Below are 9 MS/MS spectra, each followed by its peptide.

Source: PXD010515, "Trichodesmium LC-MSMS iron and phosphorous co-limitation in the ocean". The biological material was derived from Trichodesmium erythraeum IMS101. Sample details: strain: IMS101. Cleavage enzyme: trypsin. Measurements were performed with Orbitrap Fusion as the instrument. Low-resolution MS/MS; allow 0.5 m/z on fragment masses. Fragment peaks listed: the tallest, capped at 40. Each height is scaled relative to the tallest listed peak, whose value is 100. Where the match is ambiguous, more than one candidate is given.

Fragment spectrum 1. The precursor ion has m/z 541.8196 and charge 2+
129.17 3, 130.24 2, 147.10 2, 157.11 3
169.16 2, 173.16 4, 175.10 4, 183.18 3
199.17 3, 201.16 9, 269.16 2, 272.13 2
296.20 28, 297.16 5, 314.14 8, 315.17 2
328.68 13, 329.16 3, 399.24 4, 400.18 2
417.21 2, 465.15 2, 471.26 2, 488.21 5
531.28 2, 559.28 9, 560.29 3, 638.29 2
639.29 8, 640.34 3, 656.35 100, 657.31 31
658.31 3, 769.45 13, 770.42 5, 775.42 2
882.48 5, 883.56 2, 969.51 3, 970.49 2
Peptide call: LSLLPAAQNR
Assignment confidence: confident
Calculated mass: 1081.6244 Da; Matched intensity: 86%; Precursor neutral mass: 1081.625 Da
Fragment annotation: y1-H2O at 157.11, a2 at 173.16, y1 at 175.10, b2-H2O at 183.18, b2 at 201.16, y2-NH3 at 272.13, b3-H2O at 296.20, b3 at 314.14, y6²⁺ at 328.68, y3 at 417.21, y4 at 488.21, y5 at 559.28, y5 M+1 at 560.29, y6-NH3 at 639.29, y6-NH3 M+1 at 640.34, y6 at 656.35, y6 M+1 at 657.31, y7 at 769.45, y7 M+1 at 770.42, y8 at 882.48, y8 M+1 at 883.56, y9 at 969.51, y9 M+1 at 970.49

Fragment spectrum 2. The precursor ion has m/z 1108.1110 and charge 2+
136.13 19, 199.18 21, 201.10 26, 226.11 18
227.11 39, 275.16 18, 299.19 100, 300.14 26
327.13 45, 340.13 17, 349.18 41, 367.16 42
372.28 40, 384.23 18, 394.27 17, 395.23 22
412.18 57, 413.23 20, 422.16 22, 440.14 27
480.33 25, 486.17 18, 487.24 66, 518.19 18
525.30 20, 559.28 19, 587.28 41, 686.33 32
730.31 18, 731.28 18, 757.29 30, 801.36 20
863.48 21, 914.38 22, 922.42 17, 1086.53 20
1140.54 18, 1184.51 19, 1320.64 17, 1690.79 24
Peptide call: IGQLLPGGDIFVAAYQSLPGAK
Assignment confidence: fairly confident
Calculated mass: 2214.2049 Da; Matched intensity: 38%; Precursor neutral mass: 2214.207 Da
Fragment annotation: immonium Y at 136.13, y2-NH3 at 201.10, y3 at 275.16, b3 at 299.19, y4 at 372.28, a4 at 384.23, b4-H2O at 394.27, b4-NH3 at 395.23, b4 at 412.18, b4 M+1 at 413.23, b5 at 525.30, y8 at 863.48, y11-H2O at 1086.53, y17 at 1690.79

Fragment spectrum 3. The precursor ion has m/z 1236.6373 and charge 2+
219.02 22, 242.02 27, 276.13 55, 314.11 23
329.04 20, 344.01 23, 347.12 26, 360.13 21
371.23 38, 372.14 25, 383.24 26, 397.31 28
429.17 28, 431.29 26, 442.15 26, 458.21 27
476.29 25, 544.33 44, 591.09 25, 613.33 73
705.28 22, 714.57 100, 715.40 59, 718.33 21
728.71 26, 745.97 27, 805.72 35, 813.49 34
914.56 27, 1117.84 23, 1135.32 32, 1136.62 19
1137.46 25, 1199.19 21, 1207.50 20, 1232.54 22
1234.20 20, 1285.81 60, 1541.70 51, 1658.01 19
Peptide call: AFGAEIQVDPETNSVTVTGPAQLK
Assignment confidence: fairly confident
Calculated mass: 2471.2544 Da; Matched intensity: 44%; Precursor neutral mass: 2471.260 Da
Fragment annotation: b2 at 219.02, b3 at 276.13, b4-H2O at 329.04, b4 at 347.12, y3-NH3 at 371.23, b5-H2O at 458.21, b5 at 476.29, y6 at 613.33, y7 at 714.57, y7 M+1 at 715.40, y8 at 813.49, y9 at 914.56, y15 at 1541.70

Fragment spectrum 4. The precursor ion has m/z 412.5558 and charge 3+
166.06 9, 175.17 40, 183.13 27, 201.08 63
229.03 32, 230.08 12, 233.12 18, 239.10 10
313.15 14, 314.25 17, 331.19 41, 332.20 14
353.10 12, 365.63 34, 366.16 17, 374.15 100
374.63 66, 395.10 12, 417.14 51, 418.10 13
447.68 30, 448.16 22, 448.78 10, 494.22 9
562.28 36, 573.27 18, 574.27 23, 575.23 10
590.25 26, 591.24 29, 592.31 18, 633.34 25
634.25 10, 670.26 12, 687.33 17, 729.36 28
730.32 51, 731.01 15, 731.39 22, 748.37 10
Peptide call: LDLFPGFDRR
Assignment confidence: confident
Calculated mass: 1234.6459 Da; Matched intensity: 37%; Precursor neutral mass: 1234.646 Da
Fragment annotation: y2²⁺ at 166.06, y1 at 175.17, a2 at 201.08, b2 at 229.03, y2-H2O or b6-H2O²⁺ at 313.15, a3 or y2-NH3 at 314.25, y2 at 331.19, y6²⁺ at 374.15, y7²⁺ at 447.68, y9²⁺ at 562.28

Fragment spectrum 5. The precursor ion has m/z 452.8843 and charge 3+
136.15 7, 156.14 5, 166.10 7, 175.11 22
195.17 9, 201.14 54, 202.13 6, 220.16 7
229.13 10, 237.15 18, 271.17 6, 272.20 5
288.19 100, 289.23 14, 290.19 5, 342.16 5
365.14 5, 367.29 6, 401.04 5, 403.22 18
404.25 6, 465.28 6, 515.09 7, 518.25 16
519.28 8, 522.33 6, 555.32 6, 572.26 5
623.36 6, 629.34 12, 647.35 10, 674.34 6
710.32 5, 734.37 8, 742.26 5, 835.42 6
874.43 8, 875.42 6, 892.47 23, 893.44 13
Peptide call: DLVHGTSEDDIR
Assignment confidence: confident
Calculated mass: 1355.6317 Da; Matched intensity: 70%; Precursor neutral mass: 1355.631 Da
Fragment annotation: y1 at 175.11, a2 at 201.14, b2 at 229.13, y2-NH3 at 271.17, y2 at 288.19, y3 at 403.22, y3 M+1 at 404.25, b4 at 465.28, y4 at 518.25, b5 at 522.33, b6 at 623.36, y5-H2O at 629.34, y5 at 647.35, b7 at 710.32, y6 at 734.37, y7 at 835.42, y8-H2O at 874.43, y8 at 892.47, y8 M+1 at 893.44

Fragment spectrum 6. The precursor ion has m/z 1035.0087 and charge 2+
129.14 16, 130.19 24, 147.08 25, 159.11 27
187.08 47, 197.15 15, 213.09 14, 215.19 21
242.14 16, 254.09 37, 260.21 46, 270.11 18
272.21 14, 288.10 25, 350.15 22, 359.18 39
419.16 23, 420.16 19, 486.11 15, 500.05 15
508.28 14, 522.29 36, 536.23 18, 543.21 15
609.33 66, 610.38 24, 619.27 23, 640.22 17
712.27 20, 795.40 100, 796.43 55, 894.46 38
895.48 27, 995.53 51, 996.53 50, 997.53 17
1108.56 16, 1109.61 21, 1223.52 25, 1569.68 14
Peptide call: LTGETDDDNLTVWSYVLK
Assignment confidence: confident
Calculated mass: 2068.0001 Da; Matched intensity: 64%; Precursor neutral mass: 2068.003 Da
Fragment annotation: y1-H2O at 129.14, y1 at 147.08, immonium W at 159.11, a2 at 187.08, b2-H2O at 197.15, b2 at 215.19, y2-H2O at 242.14, b3-H2O at 254.09, y2 at 260.21, b3 at 272.21, y3 at 359.18, y4 at 522.29, y5 at 609.33, y5 M+1 at 610.38, y6 at 795.40, y6 M+1 at 796.43, y7 at 894.46, y7 M+1 at 895.48, y8 at 995.53, y9 at 1108.56

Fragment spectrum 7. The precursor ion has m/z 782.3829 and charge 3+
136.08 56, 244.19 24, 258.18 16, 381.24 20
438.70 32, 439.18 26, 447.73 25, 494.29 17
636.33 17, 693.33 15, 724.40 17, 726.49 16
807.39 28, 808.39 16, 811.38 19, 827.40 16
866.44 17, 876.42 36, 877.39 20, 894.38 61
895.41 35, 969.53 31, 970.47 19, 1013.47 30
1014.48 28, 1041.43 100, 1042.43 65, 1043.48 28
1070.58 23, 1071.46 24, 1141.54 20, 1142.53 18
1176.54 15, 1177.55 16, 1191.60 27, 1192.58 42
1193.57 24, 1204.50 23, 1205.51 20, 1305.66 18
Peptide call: [Gln->pyro-Glu]-QRPEAAGNSFYATGTSMVLHPK
Assignment confidence: confident
Calculated mass: 2344.1270 Da; Matched intensity: 71%; Precursor neutral mass: 2344.127 Da
Fragment annotation: immonium Y at 136.08, y2 at 244.19, y3 at 381.24, b9²⁺ at 447.73, y4 or b4 at 494.29, b6 at 636.33, b7 at 693.33, y6 at 724.40, y13²⁺ at 726.49, b8 at 807.39, b8 M+1 at 808.39, y7 or b16²⁺ at 811.38, y15²⁺ at 827.40, a9 at 866.44, b9-H2O at 876.42, b9 at 894.38, b9 M+1 at 895.41, y9 at 969.53, y9 M+1 at 970.47, a10 at 1013.47, b10 at 1041.43, b10 M+1 at 1042.43, y10 at 1070.58, y11 at 1141.54, y11 M+1 at 1142.53, b11 at 1204.50, b11 M+1 at 1205.51

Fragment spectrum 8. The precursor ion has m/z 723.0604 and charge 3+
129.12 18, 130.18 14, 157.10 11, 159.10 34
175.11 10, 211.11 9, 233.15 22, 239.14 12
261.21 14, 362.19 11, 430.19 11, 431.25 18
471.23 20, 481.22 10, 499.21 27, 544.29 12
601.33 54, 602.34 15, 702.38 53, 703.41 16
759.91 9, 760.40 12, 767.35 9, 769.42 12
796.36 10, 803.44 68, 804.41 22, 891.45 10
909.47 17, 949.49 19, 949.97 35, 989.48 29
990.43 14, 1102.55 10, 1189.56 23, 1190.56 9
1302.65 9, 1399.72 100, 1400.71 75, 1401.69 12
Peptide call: GVIPYTHPLSLWTTGLQQR
Assignment confidence: confident
Calculated mass: 2166.1586 Da; Matched intensity: 74%; Precursor neutral mass: 2166.159 Da
Fragment annotation: a2 at 129.12, b2 at 157.10, immonium W at 159.10, y1 at 175.11, y3 at 431.25, b9-H2O²⁺ or b9-NH3²⁺ at 481.22, y4 at 544.29, y5 at 601.33, y5 M+1 at 602.34, y6 at 702.38, y6 M+1 at 703.41, y13-H2O²⁺ at 759.91, y13²⁺ at 769.42, y7 at 803.44, y7 M+1 at 804.41, y16²⁺ at 949.97, y8 at 989.48, y8 M+1 at 990.43, y9 at 1102.55, y10 at 1189.56, y10 M+1 at 1190.56, y11 at 1302.65, y12 at 1399.72, y12 M+1 at 1400.71

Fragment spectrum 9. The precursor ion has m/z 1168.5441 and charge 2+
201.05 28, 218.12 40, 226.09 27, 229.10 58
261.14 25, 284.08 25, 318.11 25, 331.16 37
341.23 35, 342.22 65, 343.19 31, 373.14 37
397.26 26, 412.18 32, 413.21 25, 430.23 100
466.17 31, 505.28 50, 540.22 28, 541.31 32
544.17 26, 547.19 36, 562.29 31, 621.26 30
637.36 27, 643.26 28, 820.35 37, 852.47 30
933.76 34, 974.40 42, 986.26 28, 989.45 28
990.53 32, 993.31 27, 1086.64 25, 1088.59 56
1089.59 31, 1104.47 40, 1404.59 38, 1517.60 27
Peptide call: DEAPMLYIGEEVGIC[Carbamidomethyl]TQPDAK
Assignment confidence: confident
Calculated mass: 2335.0712 Da; Matched intensity: 38%; Precursor neutral mass: 2335.074 Da
Fragment annotation: y2-NH3 at 201.05, y2 at 218.12, y4-H2O at 412.18, y4 at 430.23, y5-H2O at 540.22, y5-NH3 at 541.31, b5 at 544.17, b7 at 820.35, y9 at 989.45, b9 at 990.53, y10 at 1088.59, y10 M+1 at 1089.59, b13 at 1404.59, b14 at 1517.60